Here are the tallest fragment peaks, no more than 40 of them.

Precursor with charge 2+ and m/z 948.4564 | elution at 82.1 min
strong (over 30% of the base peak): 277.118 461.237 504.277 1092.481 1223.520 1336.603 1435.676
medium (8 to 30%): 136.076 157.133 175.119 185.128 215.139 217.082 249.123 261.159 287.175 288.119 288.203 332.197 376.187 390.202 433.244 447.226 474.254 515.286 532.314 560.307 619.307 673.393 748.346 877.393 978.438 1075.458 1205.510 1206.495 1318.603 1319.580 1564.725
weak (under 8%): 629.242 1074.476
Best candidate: ALFEVLMNTEEDSEIR
Probability correct: 99%
Mods: none
Monoisotopic mass: 1894.8982 Da
Error: +0.0 ppm
Intensity explained: 92%
Cleavages seen: 13 of 15
Protein match: Vitellogenin domain-containing protein (DPMN_085284, A0A9D3YGL5)
Protein positions: 536-551
Species: Dreissena polymorpha
Observed mass: 1894.898 Da
Explained peaks:
157.133: a2
175.119: y1
185.128: b2
217.082: internal SE
249.123: internal FE-CO
261.159: internal LF
277.118: internal FE
288.203: y2
332.197: b3
376.187: internal FEV
390.202: internal LFE
433.244: a4
461.237: b4
504.277: y4
532.314: a5
560.307: b5
619.307: y5
673.393: b6
748.346: y6
877.393: y7
978.438: y8
1074.476: y9-H2O
1075.458: y9-NH3
1092.481: y9
1205.510: y10-H2O
1206.495: y10-NH3
1223.520: y10
1318.603: y11-H2O
1319.580: y11-NH3
1336.603: y11
1435.676: y12
1564.725: y13

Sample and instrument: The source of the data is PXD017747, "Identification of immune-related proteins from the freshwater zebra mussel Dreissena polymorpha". This one is from Dreissena polymorpha. The digesting enzyme was trypsin. Data were collected on Q Exactive HF.